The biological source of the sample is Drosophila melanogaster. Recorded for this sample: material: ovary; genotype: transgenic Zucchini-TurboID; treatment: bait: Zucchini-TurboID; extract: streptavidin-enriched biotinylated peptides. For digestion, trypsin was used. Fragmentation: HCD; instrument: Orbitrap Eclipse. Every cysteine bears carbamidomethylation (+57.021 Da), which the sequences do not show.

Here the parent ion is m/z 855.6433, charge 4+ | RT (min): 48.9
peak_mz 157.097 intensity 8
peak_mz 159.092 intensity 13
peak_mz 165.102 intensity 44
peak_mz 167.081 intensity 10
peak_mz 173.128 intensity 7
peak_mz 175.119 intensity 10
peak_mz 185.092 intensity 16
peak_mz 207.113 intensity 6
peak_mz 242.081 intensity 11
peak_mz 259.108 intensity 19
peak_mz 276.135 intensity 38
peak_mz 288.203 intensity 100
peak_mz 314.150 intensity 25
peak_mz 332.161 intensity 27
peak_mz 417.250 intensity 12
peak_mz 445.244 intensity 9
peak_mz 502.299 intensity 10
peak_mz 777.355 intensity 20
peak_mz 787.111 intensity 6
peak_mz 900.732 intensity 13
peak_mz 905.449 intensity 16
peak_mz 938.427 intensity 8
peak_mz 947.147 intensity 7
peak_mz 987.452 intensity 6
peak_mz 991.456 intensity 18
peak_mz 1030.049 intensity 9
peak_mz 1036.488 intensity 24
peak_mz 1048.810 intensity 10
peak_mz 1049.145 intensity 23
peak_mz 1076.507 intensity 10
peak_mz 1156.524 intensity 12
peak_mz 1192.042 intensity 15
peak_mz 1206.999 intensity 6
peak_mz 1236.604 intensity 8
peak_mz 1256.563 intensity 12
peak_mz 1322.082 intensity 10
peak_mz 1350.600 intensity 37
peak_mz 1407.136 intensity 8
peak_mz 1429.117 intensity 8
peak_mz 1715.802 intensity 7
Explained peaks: 175.119 is y(1) +R; 288.203 is y(2) +I; 502.299 is y(4) +VD; 777.355 is y(6) +CD; 905.449 is y(7) +K; 1036.488 is y(8) +M; 1236.604 is y(10) +SI; 1715.802 is y(14); 991.456 is y(16) 2+ +HE; 1076.507 is y(18) 2+ +GI; 1156.524 is y(19) 2+ +C; 1192.042 is y(20) 2+ +A; 1256.563 is y(21) 2+ +E; 1350.600 is y(23) 2+ +GM; 900.732 is y(23) 3+; 1407.136 is y(24) 2+ +L; 938.427 is y(24) 3+; 987.452 is y(25) 3+ +F; 1048.810 is y(27) 3+ +PS; 276.135 is b(2) +FQ; 259.108 is b(2)-NH3; 157.097 is int(PS-CO); 167.081 is int(PS-H2O); 185.092 is int(PS); 314.150 is int(PSF-H2O); 332.161 is int(PSF); 445.244 is int(PSFL); 1049.145 is y(27) 3+ M+1
Plausible peptides: {"FQPSFLGMEACGIHETTYNSIMKCDVDIR": "secure, 99%"}
Bond coverage: 17 of 28
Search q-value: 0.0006
Measured neutral mass: 3418.544 Da
Peptide ends: one end was not made by the enzyme